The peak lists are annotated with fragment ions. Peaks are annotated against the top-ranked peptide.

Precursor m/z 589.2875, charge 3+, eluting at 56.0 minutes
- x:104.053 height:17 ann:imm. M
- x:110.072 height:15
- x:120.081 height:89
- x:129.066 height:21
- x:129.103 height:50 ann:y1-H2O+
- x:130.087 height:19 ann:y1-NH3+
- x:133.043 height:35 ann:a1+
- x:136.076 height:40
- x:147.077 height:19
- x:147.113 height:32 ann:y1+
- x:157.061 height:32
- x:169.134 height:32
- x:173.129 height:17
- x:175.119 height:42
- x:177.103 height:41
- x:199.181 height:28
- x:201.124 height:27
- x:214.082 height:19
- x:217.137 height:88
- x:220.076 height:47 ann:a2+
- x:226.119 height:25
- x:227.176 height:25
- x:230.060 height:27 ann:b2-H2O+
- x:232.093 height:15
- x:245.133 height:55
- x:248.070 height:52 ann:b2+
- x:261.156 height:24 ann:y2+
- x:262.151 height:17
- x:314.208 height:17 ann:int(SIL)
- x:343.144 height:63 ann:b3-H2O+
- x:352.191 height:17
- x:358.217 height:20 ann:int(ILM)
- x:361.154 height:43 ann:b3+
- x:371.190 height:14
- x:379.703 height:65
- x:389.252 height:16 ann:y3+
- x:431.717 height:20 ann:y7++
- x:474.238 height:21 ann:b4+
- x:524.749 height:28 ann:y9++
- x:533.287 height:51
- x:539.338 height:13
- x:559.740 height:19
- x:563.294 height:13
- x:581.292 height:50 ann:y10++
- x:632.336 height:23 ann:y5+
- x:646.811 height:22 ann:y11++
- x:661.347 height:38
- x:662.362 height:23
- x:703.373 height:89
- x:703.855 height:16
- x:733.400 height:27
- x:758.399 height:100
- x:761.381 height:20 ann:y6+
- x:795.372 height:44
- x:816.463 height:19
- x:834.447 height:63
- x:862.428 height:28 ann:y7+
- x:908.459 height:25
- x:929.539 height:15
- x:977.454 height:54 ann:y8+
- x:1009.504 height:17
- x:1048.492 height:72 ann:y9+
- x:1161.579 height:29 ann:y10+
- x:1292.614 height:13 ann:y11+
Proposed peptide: C(cam)SILMLADTENEKNK
Match probability: 99%
Mods: carbamidomethylation on C1
Precursor error: +1.2 ppm
Explained intensity: 39%
From protein: Serine/threonine-protein kinase MRCK alpha (CDC42BPA, Q5VT25)
Protein's organism: Homo sapiens
Order taken from the database: C1-S2, N11-E12

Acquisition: The sample was prepared from Homo sapiens. Experimental condition: material: kidney tissue; method: LC-MS/MS, Q Exactive HF. Enzymatic digestion was performed using trypsin. Precursor fragmentation: HCD.